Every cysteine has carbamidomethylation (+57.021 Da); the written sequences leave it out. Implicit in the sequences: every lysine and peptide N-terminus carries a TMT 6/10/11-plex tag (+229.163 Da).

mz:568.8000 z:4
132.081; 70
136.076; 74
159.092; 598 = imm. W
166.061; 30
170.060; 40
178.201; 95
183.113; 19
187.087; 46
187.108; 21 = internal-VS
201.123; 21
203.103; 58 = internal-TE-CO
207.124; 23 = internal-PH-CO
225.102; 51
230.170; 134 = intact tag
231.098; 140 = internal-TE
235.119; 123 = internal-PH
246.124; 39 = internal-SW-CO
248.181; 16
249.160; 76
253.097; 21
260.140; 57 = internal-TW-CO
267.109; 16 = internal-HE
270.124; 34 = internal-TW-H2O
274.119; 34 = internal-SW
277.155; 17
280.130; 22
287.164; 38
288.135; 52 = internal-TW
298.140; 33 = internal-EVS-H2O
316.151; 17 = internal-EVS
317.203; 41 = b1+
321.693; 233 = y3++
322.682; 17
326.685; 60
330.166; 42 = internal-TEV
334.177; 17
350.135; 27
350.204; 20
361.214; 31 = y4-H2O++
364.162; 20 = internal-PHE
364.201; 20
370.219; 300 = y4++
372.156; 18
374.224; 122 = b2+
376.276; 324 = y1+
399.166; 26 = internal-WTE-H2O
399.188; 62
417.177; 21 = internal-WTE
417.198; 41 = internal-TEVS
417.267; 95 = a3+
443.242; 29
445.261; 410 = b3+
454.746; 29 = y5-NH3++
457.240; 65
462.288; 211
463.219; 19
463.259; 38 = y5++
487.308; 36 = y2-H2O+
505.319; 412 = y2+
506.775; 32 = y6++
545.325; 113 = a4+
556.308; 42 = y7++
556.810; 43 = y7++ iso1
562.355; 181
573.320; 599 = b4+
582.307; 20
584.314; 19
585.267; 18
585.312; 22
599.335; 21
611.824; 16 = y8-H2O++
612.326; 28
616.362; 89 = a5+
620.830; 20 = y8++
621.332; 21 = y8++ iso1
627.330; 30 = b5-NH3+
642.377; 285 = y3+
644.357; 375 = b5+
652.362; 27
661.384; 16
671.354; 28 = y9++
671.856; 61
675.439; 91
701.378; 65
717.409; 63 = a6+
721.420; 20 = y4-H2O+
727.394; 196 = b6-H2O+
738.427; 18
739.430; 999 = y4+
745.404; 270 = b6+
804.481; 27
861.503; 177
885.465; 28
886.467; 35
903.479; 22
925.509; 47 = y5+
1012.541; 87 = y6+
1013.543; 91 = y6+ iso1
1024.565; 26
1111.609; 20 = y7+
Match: SGAQATWTEVSWPHEK (0.99)
Mods: only the fixed ones | Calculated monoisotopic mass: 2271.1690 Da | Precursor mass error: +0.8 ppm | Intensity explained: 77% | Bond coverage: 15 of 15 | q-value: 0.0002 | Protein's organism: Mus musculus | Precursor neutral mass: 2271.171 Da | Order not fixed by the main ion series: none

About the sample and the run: The analysed material came from Mus musculus. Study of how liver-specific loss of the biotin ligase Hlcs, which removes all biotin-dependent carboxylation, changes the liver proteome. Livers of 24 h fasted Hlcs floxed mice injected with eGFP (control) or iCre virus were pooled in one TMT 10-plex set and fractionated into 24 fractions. Sample details: run type: fraction series; material: liver; genotype: Hlcs floxed; time: 24 h fasted; tmt mix: eGFP-injected control and iCre-injected Hlcs liver knockout; fraction: 4. Digestion was done with trypsin. The spectra come from Orbitrap Fusion Lumos, and fragmentation was by HCD.